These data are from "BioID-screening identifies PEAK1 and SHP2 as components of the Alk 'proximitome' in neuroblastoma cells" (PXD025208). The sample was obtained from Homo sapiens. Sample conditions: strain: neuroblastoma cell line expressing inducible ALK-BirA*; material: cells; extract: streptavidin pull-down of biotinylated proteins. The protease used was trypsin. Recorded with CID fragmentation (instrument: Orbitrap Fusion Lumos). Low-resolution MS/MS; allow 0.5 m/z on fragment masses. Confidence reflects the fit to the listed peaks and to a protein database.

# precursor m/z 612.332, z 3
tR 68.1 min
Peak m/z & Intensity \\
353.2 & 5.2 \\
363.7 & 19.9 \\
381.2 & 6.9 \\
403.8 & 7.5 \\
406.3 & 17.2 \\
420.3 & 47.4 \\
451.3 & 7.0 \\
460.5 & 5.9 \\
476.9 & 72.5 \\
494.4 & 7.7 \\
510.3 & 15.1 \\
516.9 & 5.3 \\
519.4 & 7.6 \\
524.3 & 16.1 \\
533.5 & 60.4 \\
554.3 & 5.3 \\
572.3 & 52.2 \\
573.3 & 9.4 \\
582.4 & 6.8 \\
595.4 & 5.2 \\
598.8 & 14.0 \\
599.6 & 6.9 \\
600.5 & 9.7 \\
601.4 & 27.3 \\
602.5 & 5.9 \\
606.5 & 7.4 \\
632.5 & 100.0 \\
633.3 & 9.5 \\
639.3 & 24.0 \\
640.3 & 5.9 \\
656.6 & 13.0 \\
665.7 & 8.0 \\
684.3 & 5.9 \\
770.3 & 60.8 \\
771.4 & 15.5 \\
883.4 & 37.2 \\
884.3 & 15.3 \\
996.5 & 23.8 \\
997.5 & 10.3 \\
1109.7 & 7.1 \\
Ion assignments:
y4+	524.3
y5+	639.3
y6+	770.3
y7+	883.4
y8+	996.5
y9+	1109.7
b4++	363.7
b5++	420.3
b6++	476.9
b7++	533.5
b8++	598.8
b9++	656.6
precursor-H2O+++	606.5
y6+ isotope	771.4
y7+ isotope	884.3
y8+ isotope	997.5
What it could be:
1. [+304.2071]-NHP[+15.9949]GLLLMDTTFR: 35%
2. [+304.2071]-NH[+15.9949]PGLLLMDTTFR: 35%
3. something else: 30%
Precursor neutral mass: 1833.974 Da